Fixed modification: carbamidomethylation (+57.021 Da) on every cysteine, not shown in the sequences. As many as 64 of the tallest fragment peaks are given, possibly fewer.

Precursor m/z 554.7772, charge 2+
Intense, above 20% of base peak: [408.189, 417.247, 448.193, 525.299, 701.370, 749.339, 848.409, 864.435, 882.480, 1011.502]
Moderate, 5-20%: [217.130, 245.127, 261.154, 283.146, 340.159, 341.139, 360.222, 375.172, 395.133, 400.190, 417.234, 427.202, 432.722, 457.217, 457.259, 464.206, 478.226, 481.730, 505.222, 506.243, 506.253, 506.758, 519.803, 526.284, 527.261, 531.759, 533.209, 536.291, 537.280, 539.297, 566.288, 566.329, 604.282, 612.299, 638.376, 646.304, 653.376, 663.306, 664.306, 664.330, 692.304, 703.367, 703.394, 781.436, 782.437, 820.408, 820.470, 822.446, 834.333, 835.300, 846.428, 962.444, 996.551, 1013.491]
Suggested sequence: PFYFHGVNK
Chance of being right: 99%
Modifications: none | Formula: C55H73N13O12 | Calculated monoisotopic mass: 1107.5502 Da | Error: -9.3 ppm | Cleavages seen: 7 of 8 | Source protein: Beta-glucuronidase (GUSB, P08236) | Protein's organism: Homo sapiens | Order not shown by the fragments: F4-H5
Peak assignments: 217.13 (a2); 245.13 (b2); 261.15 (y2); 360.22 (y3); 375.17 (b6^2); 408.19 (b3); 417.25 (y4); 432.72 (y7^2); 448.19 (internal YFH); 481.73 (b8^2); 506.25 (y8^2); 537.28 (y5-NH3); 701.37 (y6); 749.34 (b6); 820.41 (a7); 848.41 (b7); 864.44 (y7); 962.44 (b8); 1011.50 (y8)

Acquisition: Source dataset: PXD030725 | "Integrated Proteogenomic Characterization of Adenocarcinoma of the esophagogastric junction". Origin (species): Homo sapiens. Sample details: material: esophagogastric junction tissue. The digesting enzyme was trypsin. Spectrometer: autoflex.